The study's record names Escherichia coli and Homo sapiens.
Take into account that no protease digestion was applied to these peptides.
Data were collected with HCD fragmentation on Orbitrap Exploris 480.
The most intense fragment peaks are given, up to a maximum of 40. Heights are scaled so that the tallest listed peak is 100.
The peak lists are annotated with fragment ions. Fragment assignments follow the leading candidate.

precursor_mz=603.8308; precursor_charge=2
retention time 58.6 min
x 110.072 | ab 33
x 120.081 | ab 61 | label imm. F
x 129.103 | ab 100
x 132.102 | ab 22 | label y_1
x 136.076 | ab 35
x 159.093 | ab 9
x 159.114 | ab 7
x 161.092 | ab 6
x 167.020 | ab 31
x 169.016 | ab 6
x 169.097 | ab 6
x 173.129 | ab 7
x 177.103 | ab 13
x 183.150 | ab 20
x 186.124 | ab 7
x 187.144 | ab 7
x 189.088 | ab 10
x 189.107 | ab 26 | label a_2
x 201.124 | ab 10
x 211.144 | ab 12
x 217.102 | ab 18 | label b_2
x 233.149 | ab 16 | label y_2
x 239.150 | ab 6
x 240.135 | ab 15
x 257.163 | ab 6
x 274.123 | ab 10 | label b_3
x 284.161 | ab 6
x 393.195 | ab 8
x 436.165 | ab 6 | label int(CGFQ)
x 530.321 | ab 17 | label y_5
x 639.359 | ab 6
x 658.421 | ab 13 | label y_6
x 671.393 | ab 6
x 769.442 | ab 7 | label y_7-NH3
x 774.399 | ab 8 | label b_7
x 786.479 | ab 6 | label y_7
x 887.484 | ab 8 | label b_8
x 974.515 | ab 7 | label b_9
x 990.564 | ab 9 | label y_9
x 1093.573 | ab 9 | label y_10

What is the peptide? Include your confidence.
LCGFQKPISTL, confident